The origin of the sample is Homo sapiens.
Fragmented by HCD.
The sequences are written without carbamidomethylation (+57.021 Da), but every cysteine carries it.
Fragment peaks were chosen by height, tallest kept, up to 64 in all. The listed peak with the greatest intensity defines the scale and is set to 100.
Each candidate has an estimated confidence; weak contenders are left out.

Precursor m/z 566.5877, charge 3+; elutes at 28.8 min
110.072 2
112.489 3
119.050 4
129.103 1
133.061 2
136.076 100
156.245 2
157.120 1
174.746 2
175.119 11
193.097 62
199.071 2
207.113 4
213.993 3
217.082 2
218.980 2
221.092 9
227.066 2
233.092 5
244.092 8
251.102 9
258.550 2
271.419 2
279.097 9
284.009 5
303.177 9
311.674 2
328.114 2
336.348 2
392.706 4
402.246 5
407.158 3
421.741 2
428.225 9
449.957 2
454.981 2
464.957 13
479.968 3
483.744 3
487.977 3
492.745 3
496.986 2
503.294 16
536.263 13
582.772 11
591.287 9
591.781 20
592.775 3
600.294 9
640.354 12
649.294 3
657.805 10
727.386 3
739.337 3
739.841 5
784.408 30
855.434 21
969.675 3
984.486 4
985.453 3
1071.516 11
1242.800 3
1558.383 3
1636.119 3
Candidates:
1) GYYN(+0.98)QSEAGSHTVQR - very likely, 95%
Share of listed intensity explained: 77%
Precursor neutral mass: 1696.741 Da
Marked peaks: 110.07 imm. H, 136.08 imm. Y, 175.12 y1, 193.10 a2, 199.07 int(SE-18), 217.08 int(SE), 221.09 b2, 244.09 int(N(+0.98)Q), 251.10 int(YN(+0.98)-28), 279.10 int(YN(+0.98)), 303.18 y2, 311.67 y5-18^2+, 392.71 y7^2+, 402.25 y3, 407.16 int(YN(+0.98)Q), 428.23 y8^2+, 483.74 y9-18^2+, 492.75 y9^2+, 503.29 y4, 536.26 y10^2+, 591.29 y11-18^2+, 591.78 y11-17^2+, 600.29 y11^2+, 640.35 y5, 649.29 y12-17^2+, 657.81 y12^2+, 727.39 y6, 739.34 y13^2+, 739.84 y13^2+ M+1, 784.41 y7, 984.49 y9, 1071.52 y10